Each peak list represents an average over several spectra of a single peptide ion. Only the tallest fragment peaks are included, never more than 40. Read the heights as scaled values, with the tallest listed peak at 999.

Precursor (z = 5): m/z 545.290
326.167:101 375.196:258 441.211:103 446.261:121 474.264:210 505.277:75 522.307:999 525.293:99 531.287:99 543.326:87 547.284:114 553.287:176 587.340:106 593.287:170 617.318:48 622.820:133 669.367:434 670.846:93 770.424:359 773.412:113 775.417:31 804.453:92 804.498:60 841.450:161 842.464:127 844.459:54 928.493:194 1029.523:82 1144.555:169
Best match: IFNVLGEPIDNLGPVDTSATFPIHR (prob. 99%)
Mods: none
Explained intensity: 75%
Species: Zea mays
Peak annotations:
- 326.167: int PID
- 375.196: b3
- 474.264: b4
- 505.277: y4-NH3
- 522.307: y4
- 553.287: int PIDNL
- 587.340: b5
- 669.367: y5
- 670.846: y12++
- 770.424: y6
- 773.412: b7
- 841.450: y7
- 842.464: y7 iso1
- 928.493: y8
- 1029.523: y9
- 1144.555: y10

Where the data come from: The biological source of the sample is Zea mays. Fragmentation = CID.